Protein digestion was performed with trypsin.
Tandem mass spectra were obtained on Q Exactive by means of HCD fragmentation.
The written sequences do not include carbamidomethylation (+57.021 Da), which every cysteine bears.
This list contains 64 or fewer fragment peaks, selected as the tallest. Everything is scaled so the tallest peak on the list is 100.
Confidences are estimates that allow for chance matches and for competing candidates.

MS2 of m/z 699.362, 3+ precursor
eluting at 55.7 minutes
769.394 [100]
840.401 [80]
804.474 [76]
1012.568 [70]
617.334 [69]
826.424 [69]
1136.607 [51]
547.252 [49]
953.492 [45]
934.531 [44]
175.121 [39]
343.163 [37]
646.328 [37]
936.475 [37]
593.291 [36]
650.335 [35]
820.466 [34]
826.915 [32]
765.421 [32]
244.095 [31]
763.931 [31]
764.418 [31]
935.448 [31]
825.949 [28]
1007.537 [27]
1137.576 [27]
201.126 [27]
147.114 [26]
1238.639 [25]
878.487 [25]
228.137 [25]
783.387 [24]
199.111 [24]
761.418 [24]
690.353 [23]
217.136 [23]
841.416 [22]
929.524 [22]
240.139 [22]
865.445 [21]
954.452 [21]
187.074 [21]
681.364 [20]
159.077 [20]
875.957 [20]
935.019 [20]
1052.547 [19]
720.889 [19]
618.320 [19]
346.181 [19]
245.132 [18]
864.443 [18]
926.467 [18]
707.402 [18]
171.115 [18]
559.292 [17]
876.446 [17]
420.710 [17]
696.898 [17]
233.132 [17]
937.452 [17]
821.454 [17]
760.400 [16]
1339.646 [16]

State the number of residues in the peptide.
The peptide is 20 residues long.

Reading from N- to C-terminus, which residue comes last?
That is arginine (R).

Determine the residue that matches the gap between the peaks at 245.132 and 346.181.
The residue matching the gap of 101.049 is threonine (T), residue mass 101.048.

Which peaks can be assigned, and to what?
175.121	y1
547.252	y5
646.328	y6
783.387	y7
840.401	y8
420.710	y8++
953.492	y9
1052.547	y10
1339.646	y13
769.394	y15++
826.424	y16++
875.957	y17++
926.467	y18++
650.335	y19+++
245.132	b2
346.181	b3
559.292	b5
936.475	y9-NH3
760.400	y15-H2O++
841.416	b8-NH3
1238.639	b12-H2O
217.136	a2

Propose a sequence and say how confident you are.
#1 FPTVNPTTGEVIGHVAEGDR, 0.99